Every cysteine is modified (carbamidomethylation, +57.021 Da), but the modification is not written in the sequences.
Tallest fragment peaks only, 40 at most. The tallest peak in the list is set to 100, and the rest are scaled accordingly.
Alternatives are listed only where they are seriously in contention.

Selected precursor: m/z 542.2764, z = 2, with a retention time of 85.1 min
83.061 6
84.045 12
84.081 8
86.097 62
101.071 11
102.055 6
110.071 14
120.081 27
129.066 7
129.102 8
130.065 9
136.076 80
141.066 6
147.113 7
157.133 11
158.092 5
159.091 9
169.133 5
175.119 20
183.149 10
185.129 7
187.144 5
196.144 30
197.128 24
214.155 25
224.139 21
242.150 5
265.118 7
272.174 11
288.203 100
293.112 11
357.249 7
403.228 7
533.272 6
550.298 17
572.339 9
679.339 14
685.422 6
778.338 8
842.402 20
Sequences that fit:
* QLYEFDIR [0.99]
Theoretical neutral mass: 1082.5397 Da; Error: -1.3 ppm; Cleavages seen: 6 of 7; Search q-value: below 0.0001; Order not fixed by the main ion series: Q1-L2
Ion assignments: y1 (175.119), y2 (288.203), y3 (403.228), y4 (550.298), y5 (679.339), y6 (842.402), b2 (242.150), y1-NH3 (158.092), b2-H2O (224.139), b6-H2O (778.338), a1 (101.071), a2 (214.155), precursor-H2O^2 (533.272), YE-CO internal (265.118), YE internal (293.112), imm(E-H2O) (84.045), imm(L/I) (86.097), imm(E) (102.055), imm(F) (120.081), imm(Y) (136.076)

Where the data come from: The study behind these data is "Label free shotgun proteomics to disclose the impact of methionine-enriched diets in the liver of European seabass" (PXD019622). Material from Dicentrarchus labrax was analysed. Sample details: material: liver; time: 85 days of feeding. Proteolysis: trypsin. Instrument of acquisition: Q Exactive.